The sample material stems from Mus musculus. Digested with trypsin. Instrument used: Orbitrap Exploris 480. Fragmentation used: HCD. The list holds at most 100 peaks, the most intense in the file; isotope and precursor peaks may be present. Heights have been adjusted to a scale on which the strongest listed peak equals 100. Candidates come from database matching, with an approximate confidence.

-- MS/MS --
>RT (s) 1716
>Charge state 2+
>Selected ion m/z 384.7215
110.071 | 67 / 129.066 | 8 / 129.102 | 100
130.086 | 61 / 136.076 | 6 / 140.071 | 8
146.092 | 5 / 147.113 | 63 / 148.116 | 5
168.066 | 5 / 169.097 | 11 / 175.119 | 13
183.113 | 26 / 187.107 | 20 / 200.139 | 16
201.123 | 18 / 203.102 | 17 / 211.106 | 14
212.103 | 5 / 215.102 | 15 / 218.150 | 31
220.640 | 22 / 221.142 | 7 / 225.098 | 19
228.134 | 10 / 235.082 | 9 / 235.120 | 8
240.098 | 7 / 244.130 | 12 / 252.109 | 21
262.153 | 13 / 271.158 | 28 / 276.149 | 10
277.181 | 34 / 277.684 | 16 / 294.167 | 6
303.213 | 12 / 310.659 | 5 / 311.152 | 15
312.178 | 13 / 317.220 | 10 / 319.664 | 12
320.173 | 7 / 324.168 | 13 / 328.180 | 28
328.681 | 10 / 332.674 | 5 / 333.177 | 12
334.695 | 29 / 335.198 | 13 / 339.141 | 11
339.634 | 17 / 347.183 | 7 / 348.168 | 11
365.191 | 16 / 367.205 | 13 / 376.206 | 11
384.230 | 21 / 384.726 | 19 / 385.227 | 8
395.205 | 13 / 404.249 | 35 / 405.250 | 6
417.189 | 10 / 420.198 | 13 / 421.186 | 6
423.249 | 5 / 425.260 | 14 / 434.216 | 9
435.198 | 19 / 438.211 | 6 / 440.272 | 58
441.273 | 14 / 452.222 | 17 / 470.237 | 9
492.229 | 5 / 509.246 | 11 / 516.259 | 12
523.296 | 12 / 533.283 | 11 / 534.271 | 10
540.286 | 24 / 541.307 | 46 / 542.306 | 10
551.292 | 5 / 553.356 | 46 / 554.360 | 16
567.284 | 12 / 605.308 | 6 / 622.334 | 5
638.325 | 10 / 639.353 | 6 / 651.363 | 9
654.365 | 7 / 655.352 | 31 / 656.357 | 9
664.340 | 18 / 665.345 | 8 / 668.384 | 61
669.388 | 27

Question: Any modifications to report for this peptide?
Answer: None to report.

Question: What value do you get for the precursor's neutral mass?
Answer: Using (m/z − 1.00728) × 2, the mass is 767.428 Da.

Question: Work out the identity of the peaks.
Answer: Imm-H (110.071), y1-H2O (129.102), y1-NH3 (130.086), y1 (147.113), y1 M+1 (148.116), int(SV-H2O) (169.097), int(SV) (187.107), a2 (200.139), y2-NH3 (201.123), b2-NH3 (211.106), y2 (218.150), int(HS) (225.098), b2 (228.134), int(NH) (252.109), y5-H2O²⁺ (262.153), y5²⁺ (271.158), b5²⁺ (276.149), y3 (317.220), y6-NH3²⁺ (319.664), int(HSV) (324.168), y6²⁺ (328.180), y6²⁺ M+1 (328.681), int(NHS) (339.141), b3-H2O (347.183), b3-NH3 (348.168), b3 (365.191), parent-NH3²⁺ (376.206), int(HSVA) (395.205), y4 (404.249), y4 M+1 (405.250), b4-H2O (434.216), b4-NH3 (435.198), int(NHSV) (438.211), b4 (452.222), y5-H2O (523.296), b5-H2O (533.283), b5-NH3 (534.271), y5 (541.307), y5 M+1 (542.306), b5 (551.292), b6-NH3 (605.308), b6 (622.334), y6-NH3 (638.325), y6 (655.352), y6 M+1 (656.357)

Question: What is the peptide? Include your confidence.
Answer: LNHSVAK [confident]

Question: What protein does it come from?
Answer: SNARE-associated protein Snapin (Snapin, Q9Z266), residues 109 to 115.

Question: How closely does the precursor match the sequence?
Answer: The error is -0.7 ppm, given a calculated m/z of 384.7218.

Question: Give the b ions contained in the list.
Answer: b2, b3, b4, b5 and b6.

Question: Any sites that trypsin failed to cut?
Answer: Count: 0.